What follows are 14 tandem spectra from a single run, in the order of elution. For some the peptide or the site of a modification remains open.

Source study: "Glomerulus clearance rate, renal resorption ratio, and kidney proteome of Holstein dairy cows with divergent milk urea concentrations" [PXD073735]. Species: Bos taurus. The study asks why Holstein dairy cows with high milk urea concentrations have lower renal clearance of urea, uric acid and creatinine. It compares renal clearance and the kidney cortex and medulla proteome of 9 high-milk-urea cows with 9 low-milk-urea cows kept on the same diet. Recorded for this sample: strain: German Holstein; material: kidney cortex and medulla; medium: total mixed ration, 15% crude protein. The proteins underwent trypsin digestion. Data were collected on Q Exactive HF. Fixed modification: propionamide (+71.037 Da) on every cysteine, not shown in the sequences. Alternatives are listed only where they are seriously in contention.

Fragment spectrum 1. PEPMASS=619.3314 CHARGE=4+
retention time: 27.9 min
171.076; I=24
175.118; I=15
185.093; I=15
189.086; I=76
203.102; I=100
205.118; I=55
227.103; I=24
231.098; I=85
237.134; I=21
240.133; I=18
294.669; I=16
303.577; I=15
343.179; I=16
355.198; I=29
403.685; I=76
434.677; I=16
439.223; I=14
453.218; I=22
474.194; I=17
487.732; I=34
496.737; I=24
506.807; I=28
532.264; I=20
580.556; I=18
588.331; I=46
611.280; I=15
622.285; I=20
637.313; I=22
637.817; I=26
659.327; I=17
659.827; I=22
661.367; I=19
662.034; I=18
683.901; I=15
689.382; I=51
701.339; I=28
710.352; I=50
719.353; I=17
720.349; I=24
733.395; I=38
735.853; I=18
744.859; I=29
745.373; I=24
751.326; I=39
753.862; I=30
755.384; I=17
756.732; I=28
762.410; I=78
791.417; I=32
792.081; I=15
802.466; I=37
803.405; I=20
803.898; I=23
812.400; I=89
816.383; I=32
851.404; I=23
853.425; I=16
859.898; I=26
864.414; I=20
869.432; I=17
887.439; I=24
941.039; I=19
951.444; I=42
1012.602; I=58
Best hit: TSSSETEEKKPEKPLITPSLGSK selected as M+1 (90%)
Bonds covered: 10 of 22; From protein: CD2 associated protein (CD2AP, A0A3Q1ME19); Residues the ladder does not order: S4-E5, E7-K10, P11-K13, P14-L15, P18-K23
Annotation:
* 762.410 = y21^3+
* 189.086 = b2
* 1012.602 = y10
* 689.382 = y7
* 588.331 = y6
* 733.395 = y20^3+
* 802.466 = y8
* 791.417 = y22^3+
* 355.198 = int KPE
* 506.807 = y10^2+
* 171.076 = b2-H2O
* 661.367 = y18^3+
* 941.039 = y17^2+
* 294.669 = y6^2+
* 683.901 = y13^2+

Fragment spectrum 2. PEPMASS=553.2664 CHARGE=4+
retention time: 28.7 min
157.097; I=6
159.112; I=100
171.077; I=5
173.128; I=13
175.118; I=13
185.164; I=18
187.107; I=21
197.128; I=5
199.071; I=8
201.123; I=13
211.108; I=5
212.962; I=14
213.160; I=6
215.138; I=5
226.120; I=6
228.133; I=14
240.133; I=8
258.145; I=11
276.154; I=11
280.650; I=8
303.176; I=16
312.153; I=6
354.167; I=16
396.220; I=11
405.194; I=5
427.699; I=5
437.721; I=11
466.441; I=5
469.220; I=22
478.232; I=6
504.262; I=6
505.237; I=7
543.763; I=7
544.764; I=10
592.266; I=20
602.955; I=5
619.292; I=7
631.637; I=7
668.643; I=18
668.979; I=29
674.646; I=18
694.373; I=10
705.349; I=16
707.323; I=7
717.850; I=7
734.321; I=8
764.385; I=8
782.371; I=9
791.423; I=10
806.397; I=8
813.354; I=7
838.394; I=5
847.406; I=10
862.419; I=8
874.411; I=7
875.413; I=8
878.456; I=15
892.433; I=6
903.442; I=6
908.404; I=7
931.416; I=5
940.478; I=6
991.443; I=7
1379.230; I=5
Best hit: SVESLEEKDTVEKDDVEEK selected as M+2 (99%)
Bonds covered: 12 of 18; From protein: Protein deacetylase HDAC6 (HDAC6, A0A3Q1MFK1); Residues the ladder does not order: S1-V2, L5-E6, K8-V11, E18-K19
Annotation:
* 159.112 = a2
* 187.107 = b2
* 674.646 = y17^3+
* 258.145 = y2-H2O
* 276.154 = y2
* 782.371 = y13^2+
* 862.419 = y7
* 734.321 = y6
* 631.637 = y16^3+
* 991.443 = y8
* 717.850 = y12^2+
* 619.292 = y5
* 903.442 = y15^2+
* 504.262 = y4
* 838.394 = y14-NH3^2+
* 405.194 = y3

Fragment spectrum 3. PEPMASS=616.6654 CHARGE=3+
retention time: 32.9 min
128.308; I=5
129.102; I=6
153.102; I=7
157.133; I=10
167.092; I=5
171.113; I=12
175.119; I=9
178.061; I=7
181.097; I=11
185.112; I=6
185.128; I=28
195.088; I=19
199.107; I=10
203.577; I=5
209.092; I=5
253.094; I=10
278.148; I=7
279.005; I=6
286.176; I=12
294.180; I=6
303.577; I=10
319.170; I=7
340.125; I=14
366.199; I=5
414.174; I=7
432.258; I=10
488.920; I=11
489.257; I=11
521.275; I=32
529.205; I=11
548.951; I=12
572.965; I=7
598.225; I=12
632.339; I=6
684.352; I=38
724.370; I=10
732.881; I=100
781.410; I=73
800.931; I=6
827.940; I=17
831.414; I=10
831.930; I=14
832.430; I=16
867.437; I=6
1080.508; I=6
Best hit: LATPPPRAPDQAAEIGSR selected as M+1 (99%)
Bonds covered: 9 of 17; From protein: Mitochondrial import inner membrane translocase subunit TIM50 (TIMM50, Q3SZB3); Residues the ladder does not order: P6-A12, A13-E14, G16-S17
Annotation:
* 732.881 = y14^2+
* 781.410 = y15^2+
* 684.352 = y13^2+
* 521.275 = y15^3+
* 185.128 = b2
* 827.940 = b17-H2O^2+
* 832.430 = y16^2+ 13C
* 831.930 = y16^2+
* 286.176 = b3
* 171.113 = int IG
* 181.097 = int TP-H2O
* 199.107 = int TP
* 724.370 = y14-NH3^2+
* 157.133 = a2
* 432.258 = y4
* 175.119 = y1
* 319.170 = y3
* 867.437 = y17^2+
* 632.339 = y6

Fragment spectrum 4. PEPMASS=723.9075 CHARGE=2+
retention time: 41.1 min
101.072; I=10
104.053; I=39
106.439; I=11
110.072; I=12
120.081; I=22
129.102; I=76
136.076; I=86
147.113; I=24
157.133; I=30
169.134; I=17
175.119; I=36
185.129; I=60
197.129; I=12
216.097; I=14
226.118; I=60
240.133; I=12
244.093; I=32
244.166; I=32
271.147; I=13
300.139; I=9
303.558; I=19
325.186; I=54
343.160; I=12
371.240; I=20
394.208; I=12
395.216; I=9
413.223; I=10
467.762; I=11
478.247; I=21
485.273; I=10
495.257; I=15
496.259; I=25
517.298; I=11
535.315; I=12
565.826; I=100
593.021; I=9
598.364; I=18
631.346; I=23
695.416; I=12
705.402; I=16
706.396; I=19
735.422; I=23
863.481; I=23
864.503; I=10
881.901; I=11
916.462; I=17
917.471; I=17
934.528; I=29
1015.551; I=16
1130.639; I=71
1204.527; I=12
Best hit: ALMPVAQHLNPVR selected as M+1 (99%)
Bonds covered: 9 of 12; From protein: 2-hydroxyacyl-CoA lyase 2 (ILVBL, A6QQT9); Residues the ladder does not order: A1-L2, L9-N10, P11-V12
Annotation:
* 565.826 = y10^2+
* 1130.639 = y10
* 185.129 = b2
* 325.186 = int LNP
* 104.053 = imm. M
* 175.119 = y1
* 157.133 = a2
* 934.528 = y8
* 735.422 = y6
* 863.481 = y7
* 631.346 = y11^2+
* 371.240 = y3
* 598.364 = y5
* 169.134 = int PV-CO
* 110.072 = imm. H
* 197.129 = int PV
* 467.762 = y8^2+
* 517.298 = y9^2+
* 101.072 = imm. Q
* 413.223 = b4
* 395.216 = b4-H2O

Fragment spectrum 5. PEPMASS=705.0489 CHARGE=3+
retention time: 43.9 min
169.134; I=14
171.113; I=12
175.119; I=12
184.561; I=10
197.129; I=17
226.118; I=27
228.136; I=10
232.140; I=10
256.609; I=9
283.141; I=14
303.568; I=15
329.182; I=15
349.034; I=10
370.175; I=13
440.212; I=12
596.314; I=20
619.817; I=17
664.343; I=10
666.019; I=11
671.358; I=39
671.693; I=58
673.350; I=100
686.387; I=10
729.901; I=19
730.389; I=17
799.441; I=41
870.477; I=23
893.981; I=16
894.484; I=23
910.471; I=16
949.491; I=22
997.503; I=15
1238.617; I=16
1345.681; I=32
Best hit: VPQGSLALPGPSHAGNSPVIGR selected as M+2 (85%); VPQ[Deamidated]GSLALPGPSHAGNSPVIGR selected as M+1 (5%)
Bonds covered: 10 of 21; From protein: DDB1- and CUL4-associated factor 1 (DCAF1, A0A3Q1LW88); Residues the ladder does not order: G4-A7, P9-G10, P11-H13, G15-I20
Annotation (best match):
* 673.350 = y14^2+
* 671.693 = y21^3+ 13C
* 799.441 = y8
* 671.358 = y21^3+
* 226.118 = int PQ
* 894.484 = y19^2+ 13C
* 870.477 = y9
* 949.491 = y20-NH3^2+
* 596.314 = y12^2+
* 729.901 = y15^2+
* 197.129 = b2
* 893.981 = y19^2+
* 329.182 = int GSLA
* 283.141 = int PQG
* 169.134 = a2
* 370.175 = int PQGS
* 175.119 = y1
* 171.113 = int IG
* 664.343 = y14-H2O^2+
* 232.140 = y2

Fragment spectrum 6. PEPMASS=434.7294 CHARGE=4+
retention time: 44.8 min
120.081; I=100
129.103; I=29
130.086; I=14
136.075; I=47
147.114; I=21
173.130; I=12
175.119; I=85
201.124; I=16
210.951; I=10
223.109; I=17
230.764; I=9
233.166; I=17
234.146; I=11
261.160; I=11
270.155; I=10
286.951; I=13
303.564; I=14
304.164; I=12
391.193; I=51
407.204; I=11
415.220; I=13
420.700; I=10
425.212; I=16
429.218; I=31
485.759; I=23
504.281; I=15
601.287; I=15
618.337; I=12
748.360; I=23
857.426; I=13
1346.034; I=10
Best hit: SKHGGNYLLFNLSER selected as M+1 (90%)
Bonds covered: 6 of 14; From protein: Tensin-1 (TNS1, Q9GLM4); Residues the ladder does not order: S1-L8, F10-N11
Annotation:
* 120.081 = imm. F
* 175.119 = y1
* 391.193 = y3
* 136.075 = imm. Y
* 429.218 = b8^2+
* 748.360 = y6-NH3
* 485.759 = b9^2+
* 233.166 = int LF-CO
* 201.124 = int LS
* 504.281 = y4
* 857.426 = b8
* 173.130 = int LS-CO
* 304.164 = y2
* 261.160 = int LF
* 420.700 = b8-NH3^2+

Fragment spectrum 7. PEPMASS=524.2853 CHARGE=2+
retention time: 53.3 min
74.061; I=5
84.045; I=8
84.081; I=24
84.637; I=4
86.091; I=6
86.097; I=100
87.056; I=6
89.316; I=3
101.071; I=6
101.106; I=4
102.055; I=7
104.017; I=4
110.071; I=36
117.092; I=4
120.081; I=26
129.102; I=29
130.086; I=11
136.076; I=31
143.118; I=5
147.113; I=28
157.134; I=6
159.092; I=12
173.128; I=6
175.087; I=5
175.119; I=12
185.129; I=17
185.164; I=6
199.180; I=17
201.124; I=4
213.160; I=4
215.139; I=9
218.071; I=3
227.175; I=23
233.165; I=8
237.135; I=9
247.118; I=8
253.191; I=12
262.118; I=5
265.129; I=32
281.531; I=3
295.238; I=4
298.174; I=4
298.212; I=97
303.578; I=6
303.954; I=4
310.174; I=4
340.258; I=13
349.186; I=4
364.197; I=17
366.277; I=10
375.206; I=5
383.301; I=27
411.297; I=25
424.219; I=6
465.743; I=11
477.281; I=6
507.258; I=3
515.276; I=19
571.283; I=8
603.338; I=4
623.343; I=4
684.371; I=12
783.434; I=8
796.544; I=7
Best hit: [Formyl]-VHVIFNYK (90%)
Bonds covered: 6 of 7; From protein: Calreticulin (CALR, P52193); Residues the ladder does not order: V1-H2
Annotation:
* 86.097 = imm. L/I
* 110.071 = imm. H
* 265.129 = b2
* 136.076 = imm. Y
* 129.102 = y1-H2O
* 147.113 = y1
* 120.081 = imm. F
* 84.081 = imm. K-NH3
* 515.276 = p-H2O^2+
* 364.197 = b3
* 684.371 = y5
* 130.086 = y1-NH3
* 237.135 = a2
* 247.118 = b2-H2O
* 783.434 = y6
* 571.283 = y4
* 477.281 = b4
* 185.164 = int VI-CO
* 424.219 = y3
* 87.056 = imm. N
* 262.118 = int FN
* 213.160 = int VI
* 101.106 = imm. K
* 310.174 = y2

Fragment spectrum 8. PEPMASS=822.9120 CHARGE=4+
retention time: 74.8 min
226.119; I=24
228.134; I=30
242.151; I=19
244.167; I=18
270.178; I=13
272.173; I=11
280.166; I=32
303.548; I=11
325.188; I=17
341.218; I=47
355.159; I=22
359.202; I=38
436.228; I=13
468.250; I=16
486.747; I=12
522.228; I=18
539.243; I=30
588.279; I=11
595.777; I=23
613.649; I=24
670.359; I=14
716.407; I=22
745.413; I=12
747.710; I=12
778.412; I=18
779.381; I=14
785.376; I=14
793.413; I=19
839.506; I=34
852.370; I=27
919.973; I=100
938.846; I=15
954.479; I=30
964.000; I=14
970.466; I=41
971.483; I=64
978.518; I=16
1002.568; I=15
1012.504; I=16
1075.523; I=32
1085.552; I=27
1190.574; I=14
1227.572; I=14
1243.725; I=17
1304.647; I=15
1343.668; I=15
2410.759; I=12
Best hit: M[Oxidation]QHLNPDPQLIPEQITTDINPECLVSPR selected as M+3 (80%)
Annotation:
* 971.483 = y8
* 359.202 = y3
* 954.479 = y8-NH3
* 539.243 = b9^2+
* 852.370 = b7
* 1085.552 = y9
* 595.777 = b10^2+
* 325.188 = int LNP
* 468.250 = int IPEQ
* 1190.574 = b10
* 745.413 = y6
* 272.173 = y2

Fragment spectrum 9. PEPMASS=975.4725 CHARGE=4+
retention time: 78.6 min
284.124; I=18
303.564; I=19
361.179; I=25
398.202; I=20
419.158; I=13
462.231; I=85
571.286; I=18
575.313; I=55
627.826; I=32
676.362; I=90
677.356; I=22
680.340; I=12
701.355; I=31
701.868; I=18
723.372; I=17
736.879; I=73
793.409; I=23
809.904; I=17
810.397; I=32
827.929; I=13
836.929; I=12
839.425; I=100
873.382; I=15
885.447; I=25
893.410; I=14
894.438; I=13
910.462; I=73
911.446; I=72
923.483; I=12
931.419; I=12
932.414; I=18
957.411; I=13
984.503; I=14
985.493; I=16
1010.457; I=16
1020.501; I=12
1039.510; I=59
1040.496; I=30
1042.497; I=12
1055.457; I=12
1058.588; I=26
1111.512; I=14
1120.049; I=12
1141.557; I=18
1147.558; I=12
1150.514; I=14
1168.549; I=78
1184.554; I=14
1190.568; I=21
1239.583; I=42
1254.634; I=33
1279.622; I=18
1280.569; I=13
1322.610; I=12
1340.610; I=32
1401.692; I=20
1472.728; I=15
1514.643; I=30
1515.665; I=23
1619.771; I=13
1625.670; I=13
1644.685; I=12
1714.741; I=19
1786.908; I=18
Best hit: AM[Oxidation]AEINERPIIFALSNPTAQAECTAEEAYTLTEGR selected as M+1 (98%)
Bonds covered: 20 of 34; From protein: Malic enzyme (ME2, A0A3Q1MWG7); Residues the ladder does not order: A1-E4, I5-R8, P9-I10, P17-Q20, A21-C23, E33-R35
Annotation:
* 839.425 = y7
* 676.362 = y6
* 462.231 = y4
* 1168.549 = y10
* 736.879 = b13^2+
* 910.462 = y8
* 1039.510 = y9
* 575.313 = y5
* 1239.583 = y11
* 1254.634 = b11
* 1340.610 = y12
* 627.826 = b11^2+
* 701.355 = b12^2+
* 885.447 = b16-NH3^2+
* 361.179 = y3
* 793.409 = b14^2+
* 398.202 = int PTAQ
* 1401.692 = b12
* 1714.741 = y15
* 1279.622 = b23^2+
* 1141.557 = b10
* 571.286 = b10^2+
* 1786.908 = b16
* 1010.457 = b9-H2O
* 1472.728 = b13
* 984.503 = b18-NH3^2+
* 419.158 = b4
* 827.929 = b15-H2O^2+
* 836.929 = b15^2+
* 931.419 = b8
* 1322.610 = y24^2+

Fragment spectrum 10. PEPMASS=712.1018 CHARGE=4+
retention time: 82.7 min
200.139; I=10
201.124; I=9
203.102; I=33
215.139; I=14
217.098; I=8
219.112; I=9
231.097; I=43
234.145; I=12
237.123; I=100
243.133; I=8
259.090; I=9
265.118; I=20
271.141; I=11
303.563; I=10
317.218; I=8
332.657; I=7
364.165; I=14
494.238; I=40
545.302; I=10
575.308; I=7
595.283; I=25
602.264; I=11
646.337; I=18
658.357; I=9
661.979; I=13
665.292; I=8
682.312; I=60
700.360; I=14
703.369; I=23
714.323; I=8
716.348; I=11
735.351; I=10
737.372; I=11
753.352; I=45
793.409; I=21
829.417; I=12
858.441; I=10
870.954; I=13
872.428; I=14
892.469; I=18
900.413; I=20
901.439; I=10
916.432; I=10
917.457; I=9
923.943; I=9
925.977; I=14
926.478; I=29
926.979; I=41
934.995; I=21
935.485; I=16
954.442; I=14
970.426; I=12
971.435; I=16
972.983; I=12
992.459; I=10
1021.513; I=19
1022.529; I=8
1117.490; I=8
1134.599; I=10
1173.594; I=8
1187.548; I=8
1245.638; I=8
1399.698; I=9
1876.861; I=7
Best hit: TEIEEELKSLDKEISEAFASTGFDR selected as M+1 (90%)
Bonds covered: 9 of 24; From protein: BCL2 like 13 (BCL2L13, A0AAA9SC71); Residues the ladder does not order: T1-E2, I3-E5, E6-I14, S15-A17, F23-R25
Annotation:
* 682.312 = y6
* 753.352 = y7
* 231.097 = b2
* 494.238 = y4
* 203.102 = a2
* 595.283 = y5
* 900.413 = y8
* 954.442 = y9-NH3
* 829.417 = b14^2+
* 972.983 = b17^2+
* 602.264 = b5
* 735.351 = y7-H2O
* 219.112 = y3^2+
* 665.292 = y6-NH3
* 1187.548 = y11
* 332.657 = y6-H2O^2+

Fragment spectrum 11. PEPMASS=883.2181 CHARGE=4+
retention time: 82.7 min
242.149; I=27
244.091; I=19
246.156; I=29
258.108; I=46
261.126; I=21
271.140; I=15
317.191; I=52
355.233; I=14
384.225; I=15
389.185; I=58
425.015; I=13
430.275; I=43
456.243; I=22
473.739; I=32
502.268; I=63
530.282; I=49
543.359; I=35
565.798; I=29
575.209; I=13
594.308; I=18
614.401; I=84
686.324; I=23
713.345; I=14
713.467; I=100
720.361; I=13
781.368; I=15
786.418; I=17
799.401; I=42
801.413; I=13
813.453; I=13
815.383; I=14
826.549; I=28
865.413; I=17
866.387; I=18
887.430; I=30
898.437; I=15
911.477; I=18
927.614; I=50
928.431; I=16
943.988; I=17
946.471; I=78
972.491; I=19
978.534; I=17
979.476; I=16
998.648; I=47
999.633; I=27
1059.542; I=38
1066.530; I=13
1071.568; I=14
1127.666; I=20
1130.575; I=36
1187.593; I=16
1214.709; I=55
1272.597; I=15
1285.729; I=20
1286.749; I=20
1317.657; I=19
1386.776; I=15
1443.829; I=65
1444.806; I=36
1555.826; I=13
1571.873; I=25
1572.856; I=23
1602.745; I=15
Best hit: M[Oxidation]LQLPEAFLAGEAGEGGGVIQGTASEATLVALLAAR selected as M+2 (90%); M[Oxidation]LQLPEAFLAGEAGEGGGVIQ[Deamidated]GTASEATLVALLAAR selected as M+1 (5%)
Bonds covered: 23 of 35; From protein: Aromatic-L-amino-acid decarboxylase (DDC, P27718); Residues the ladder does not order: M1-L2, P5-A7, E12-I20, A35-R36
Annotation (best match):
* 713.467 = y7
* 614.401 = y6
* 946.471 = b8
* 1443.829 = y15
* 502.268 = b4
* 389.185 = b3
* 1214.709 = y12
* 317.191 = y3
* 927.614 = y9
* 998.648 = y10
* 258.108 = int AGE
* 430.275 = y4
* 799.401 = b7
* 1059.542 = b9
* 1130.575 = b10
* 543.359 = y5
* 246.156 = y2
* 826.549 = y8
* 242.149 = int LQ
* 1571.873 = y16
* 261.126 = b2
* 1127.666 = y11
* 1285.729 = y13
* 244.091 = int GEG
* 1187.593 = b11
* 271.140 = int GGGV
* 1386.776 = y14
* 355.233 = int LQL

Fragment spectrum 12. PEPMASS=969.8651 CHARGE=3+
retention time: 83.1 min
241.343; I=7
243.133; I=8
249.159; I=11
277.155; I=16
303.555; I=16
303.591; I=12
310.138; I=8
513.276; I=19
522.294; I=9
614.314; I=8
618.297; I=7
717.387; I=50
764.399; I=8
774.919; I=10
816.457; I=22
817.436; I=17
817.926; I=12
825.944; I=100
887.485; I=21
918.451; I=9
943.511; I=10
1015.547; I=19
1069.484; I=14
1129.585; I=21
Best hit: AVSVESLLSLSGLPPDVLNQAVGPLTSSR selected as M+1 (60%)
Annotation:
* 825.944 = y16^2+
* 717.387 = y7
* 816.457 = y8
* 887.485 = y9
* 1129.585 = y11
* 1015.547 = y10
* 817.436 = y16-NH3^2+
* 310.138 = int PPD

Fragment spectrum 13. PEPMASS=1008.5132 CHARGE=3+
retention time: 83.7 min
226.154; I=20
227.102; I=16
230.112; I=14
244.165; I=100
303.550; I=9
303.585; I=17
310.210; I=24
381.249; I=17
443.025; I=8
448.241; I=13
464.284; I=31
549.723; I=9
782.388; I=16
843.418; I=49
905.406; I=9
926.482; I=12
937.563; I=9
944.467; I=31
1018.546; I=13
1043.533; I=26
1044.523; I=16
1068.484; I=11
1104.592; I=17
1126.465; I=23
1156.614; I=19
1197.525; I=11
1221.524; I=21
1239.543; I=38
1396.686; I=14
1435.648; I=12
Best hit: MSVSM[Oxidation]TMN[Deamidated]GAVIPVLATFIVTGEEQGVPK (30%); MSVSMTM[Oxidation]N[Deamidated]GAVIPVLATFIVTGEEQGVPK (30%); M[Oxidation]SVSMTMN[Deamidated]GAVIPVLATFIVTGEEQGVPK (25%)
From protein: Methylmalonyl-CoA mutase, mitochondrial (MMUT, Q9GK13)
Annotation (best match):
* 244.165 = y2
* 843.418 = y8
* 1239.543 = b12
* 944.467 = y9
* 1043.533 = y10
* 310.210 = int VIP
* 1126.465 = b11
* 1221.524 = b12-H2O
* 226.154 = y2-H2O
* 1156.614 = y11
* 381.249 = int AVIP
* 1435.648 = b14

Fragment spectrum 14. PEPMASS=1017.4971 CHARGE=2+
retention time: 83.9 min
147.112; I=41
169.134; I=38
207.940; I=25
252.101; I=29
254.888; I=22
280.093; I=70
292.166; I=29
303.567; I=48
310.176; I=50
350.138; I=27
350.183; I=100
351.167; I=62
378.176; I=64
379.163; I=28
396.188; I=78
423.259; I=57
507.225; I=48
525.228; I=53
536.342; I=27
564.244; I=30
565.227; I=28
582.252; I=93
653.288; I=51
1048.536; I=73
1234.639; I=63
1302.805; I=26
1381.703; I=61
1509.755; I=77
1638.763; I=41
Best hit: [Formyl]-NGPVEGAFSVYSDFLLYK (70%)
Annotation:
* 582.252 = b6
* 396.188 = b4
* 1509.755 = y13
* 1048.536 = y8
* 280.093 = b3-NH3
* 378.176 = b4-H2O
* 1234.639 = y10
* 1381.703 = y11
* 423.259 = y3
* 525.228 = b5
* 653.288 = b7
* 310.176 = y2
* 507.225 = b5-H2O
* 147.112 = y1
* 564.244 = b6-H2O
* 292.166 = y2-H2O
* 565.227 = b6-NH3
* 379.163 = b4-NH3
* 536.342 = y4